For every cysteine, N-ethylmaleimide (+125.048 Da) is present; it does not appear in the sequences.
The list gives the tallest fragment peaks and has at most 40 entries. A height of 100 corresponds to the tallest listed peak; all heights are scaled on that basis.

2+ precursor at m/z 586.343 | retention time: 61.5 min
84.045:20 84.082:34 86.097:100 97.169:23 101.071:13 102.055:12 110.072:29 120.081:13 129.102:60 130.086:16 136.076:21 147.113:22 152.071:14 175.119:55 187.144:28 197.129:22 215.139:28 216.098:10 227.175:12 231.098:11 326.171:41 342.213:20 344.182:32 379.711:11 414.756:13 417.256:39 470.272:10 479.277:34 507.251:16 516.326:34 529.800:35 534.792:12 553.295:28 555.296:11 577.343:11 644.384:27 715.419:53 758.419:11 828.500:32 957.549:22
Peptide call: LTELAQVGGRK
Posterior probability: 99%
Modified residues: none
Elemental formula: C50H90N16O16
Monoisotopic mass: 1170.6721 Da
Backbone bonds with an ion: 8 of 10
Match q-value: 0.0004
Taxon: Drosophila melanogaster
Residues whose order the peaks leave open: G8-R10
Fragment assignments: L/I immonium (86.097); y1-H2O (129.102); y7 (715.419); b3-H2O (326.171); y4 (417.256); y10^2+ (529.800); K-NH3 immonium (84.082); y5 (516.326); y9^2+ (479.277); b3 (344.182); y8 (828.500); a2 (187.144); b2 (215.139); y6 (644.384); y9 (957.549); b2-H2O (197.129); y1 (147.113); E-H2O immonium (84.045); y1-NH3 (130.086); y8^2+ (414.756); Q immonium (101.071); E immonium (102.055); prec-H2O^2+ (577.343); internal-TE (231.098); y9-H2O^2+ (470.272)

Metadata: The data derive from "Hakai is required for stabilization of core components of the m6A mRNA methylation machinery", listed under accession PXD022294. The sample originates from Drosophila melanogaster. Conditions of this sample: strain: S2R+; material: cells; genotype: control knockdown (lacZ dsRNA). Enzyme: trypsin. The peptide ions were fragmented by HCD; the mass spectrometer was Q Exactive Plus.